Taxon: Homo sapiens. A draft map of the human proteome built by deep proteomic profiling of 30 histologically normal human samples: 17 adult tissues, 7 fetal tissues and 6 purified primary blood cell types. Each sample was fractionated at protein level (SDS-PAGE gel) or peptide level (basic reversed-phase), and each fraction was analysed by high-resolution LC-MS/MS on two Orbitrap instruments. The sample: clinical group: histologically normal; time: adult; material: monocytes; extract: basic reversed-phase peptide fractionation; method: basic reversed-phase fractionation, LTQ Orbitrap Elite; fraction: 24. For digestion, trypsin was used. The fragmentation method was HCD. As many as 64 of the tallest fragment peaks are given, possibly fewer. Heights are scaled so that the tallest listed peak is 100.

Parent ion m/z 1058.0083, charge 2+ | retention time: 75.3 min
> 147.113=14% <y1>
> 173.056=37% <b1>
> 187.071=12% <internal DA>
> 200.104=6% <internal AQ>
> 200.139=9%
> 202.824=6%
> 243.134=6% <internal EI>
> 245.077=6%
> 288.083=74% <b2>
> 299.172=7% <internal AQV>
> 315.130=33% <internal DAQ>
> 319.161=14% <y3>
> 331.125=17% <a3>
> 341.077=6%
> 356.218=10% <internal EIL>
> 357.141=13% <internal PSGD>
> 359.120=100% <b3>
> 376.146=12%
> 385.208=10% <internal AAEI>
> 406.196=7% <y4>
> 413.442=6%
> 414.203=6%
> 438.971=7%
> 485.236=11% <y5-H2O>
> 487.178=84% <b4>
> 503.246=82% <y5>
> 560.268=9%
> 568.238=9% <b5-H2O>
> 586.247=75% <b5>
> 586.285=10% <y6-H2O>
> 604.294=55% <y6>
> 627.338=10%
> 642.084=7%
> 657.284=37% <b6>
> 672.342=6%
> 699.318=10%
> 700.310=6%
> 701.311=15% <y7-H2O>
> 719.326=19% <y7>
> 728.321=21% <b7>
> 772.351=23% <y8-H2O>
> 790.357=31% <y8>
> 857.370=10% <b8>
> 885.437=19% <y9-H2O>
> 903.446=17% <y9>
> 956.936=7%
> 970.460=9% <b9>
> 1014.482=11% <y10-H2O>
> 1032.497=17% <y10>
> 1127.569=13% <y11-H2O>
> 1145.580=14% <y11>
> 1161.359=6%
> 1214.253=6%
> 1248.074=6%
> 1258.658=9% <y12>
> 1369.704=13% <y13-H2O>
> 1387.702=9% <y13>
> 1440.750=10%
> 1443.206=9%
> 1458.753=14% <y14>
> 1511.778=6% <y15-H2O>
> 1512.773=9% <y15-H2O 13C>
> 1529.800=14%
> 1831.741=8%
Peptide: [+43.0058]-EDAQVAAEILEIADTPSGDK
Estimated confidence: firm
Other contenders: -
PTMs: carbamylation on the N-terminus; Chemical formula: C88H143N23O37; Calculated mass: 2114.0015 Da; Error: +0.2 ppm; Bond coverage: 18 of 19; Source protein: Annexin A6 (ANXA6, P08133); Protein's organism: Homo sapiens